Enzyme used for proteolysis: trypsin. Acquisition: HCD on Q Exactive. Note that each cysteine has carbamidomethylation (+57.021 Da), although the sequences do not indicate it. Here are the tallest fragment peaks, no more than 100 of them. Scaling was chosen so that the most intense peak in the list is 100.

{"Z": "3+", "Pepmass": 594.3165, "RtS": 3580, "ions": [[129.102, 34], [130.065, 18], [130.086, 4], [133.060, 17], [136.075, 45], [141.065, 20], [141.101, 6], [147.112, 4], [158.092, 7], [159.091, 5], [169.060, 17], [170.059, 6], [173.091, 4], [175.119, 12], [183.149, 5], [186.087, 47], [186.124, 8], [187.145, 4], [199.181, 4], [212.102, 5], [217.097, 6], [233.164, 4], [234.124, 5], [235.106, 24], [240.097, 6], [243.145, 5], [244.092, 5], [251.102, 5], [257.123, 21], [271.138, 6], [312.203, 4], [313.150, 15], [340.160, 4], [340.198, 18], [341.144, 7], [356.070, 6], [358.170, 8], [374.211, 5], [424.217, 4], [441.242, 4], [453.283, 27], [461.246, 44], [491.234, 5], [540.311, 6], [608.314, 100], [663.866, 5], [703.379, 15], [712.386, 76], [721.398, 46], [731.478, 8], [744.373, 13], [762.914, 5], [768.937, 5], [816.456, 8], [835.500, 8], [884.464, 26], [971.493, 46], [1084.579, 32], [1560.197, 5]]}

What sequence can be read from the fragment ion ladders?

The uncharged mass of the precursor at m/z 594.3165 (3+) is 1779.928 Da.

Stepping through the y ions from the C-terminus, beginning from water plus a proton (19.018):
y1 175.119: +156.101 = R
y3 374.211: +199.092 = a gap consistent with A + Q
y4 461.246: +87.035 = S
y5 608.314: +147.068 = F
y6 721.398: +113.084 = L/I
y7 884.464: +163.066 = Y
y8 971.493: +87.029 = S
y9 1084.579: +113.086 = L/I
How far from the last y ion to MH+? 696.36 = unidentified residues

Starting from a proton (1.007), the b series reads from the N-terminus:
b2 186.087: +185.080 = a gap consistent with A + N, or G + Q
b3 257.123: +71.036 = A
b4 358.170: +101.047 = T

Given the precursor mass, the b ion at 358.170 and the y ion at 1084.579 break bonds that are 339.19 apart: unidentified residues

Sequence with mass gaps: <185.080>AT<339.19>LSYLFS<199.092>R. L is written for L/I.

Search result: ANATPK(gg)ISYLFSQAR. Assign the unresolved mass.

The gap of 185.080 is AN, calculated 185.080.
The gap of 339.19 is PK(gg), calculated 339.191.
The gap of 199.092 is QA, calculated 199.096.
Total: 1779.927 Da calculated, 1779.928 Da from the precursor.

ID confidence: high
Fragment annotation:
Imm-Y: 136.075
a2: 158.092
b2-NH3: 169.060
AT internal: 173.091
y1: 175.119
b2: 186.087
FS-H2O internal: 217.097
FS internal: 235.106
b3-NH3: 240.097
SY internal: 251.102
b3: 257.123
PK(gg)-CO internal: 312.203
b4-H2O: 340.160
PK(gg) internal: 340.198
b4-NH3: 341.144
b4: 358.170
y3: 374.211
TPK(gg) internal: 441.242
PK(gg)I internal: 453.283
y4: 461.246
PK(gg)IS internal: 540.311
y5: 608.314
y10²⁺: 663.866
y6-H2O: 703.379
y11²⁺: 712.386
y6: 721.398
y12²⁺: 762.914
PK(gg)ISYL internal: 816.456
y7: 884.464
y8: 971.493
y9: 1084.579